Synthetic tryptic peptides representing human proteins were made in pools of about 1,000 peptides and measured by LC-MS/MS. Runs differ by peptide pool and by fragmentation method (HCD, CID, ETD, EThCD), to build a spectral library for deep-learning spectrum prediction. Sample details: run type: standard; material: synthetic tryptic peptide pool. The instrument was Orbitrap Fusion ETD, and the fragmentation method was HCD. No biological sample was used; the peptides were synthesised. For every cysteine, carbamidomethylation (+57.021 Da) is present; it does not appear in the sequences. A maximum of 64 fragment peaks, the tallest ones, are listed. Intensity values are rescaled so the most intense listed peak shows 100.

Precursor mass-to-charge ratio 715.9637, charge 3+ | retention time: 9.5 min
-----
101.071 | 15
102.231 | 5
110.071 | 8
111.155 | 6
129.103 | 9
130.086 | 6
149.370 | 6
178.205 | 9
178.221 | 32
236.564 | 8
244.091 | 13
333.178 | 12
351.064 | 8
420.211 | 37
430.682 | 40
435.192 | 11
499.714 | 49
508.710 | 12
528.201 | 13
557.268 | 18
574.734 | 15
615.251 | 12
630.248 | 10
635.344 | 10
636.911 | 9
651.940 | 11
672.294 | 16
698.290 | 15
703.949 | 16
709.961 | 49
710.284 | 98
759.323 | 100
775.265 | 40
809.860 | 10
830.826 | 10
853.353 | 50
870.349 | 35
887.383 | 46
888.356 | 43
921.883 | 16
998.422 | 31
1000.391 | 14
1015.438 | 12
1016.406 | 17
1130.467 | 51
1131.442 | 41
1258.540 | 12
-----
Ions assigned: 333.18: y3, 420.21: y4, 557.27: y5, 672.29: y6, 759.32: y7, 887.38: y8, 1015.44: y9, 1130.47: y10, 1258.54: y11, 809.86: y14²⁺, 853.35: y15²⁺, 921.88: y16²⁺, 528.20: b5, 615.25: b6, 775.27: b7, 888.36: b8, 1016.41: b9, 508.71: b9²⁺, 1131.44: b10, 630.25: b11²⁺, 1000.39: b18²⁺, 129.10: y1-H2O, 130.09: y1-NH3, 435.19: y8-H2O²⁺, 870.35: b8-H2O, 998.42: b9-H2O, 499.71: b9-H2O²⁺, 709.96: parent-H2O³⁺, 710.28: parent-NH3³⁺, 244.09: QD internal, 101.07: imm. Q, 110.07: imm. H
Call: SSEHSSCLQDQQSDHSGEK
ID confidence: 0.99
Molecular formula: C82H128N28O38S | Theoretical neutral mass: 2144.8665 Da | Precursor error: +1.3 ppm | Intensity explained: 82% | Bonds covered: 15 of 18 | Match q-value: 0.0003 | Precursor neutral mass: 2144.869 Da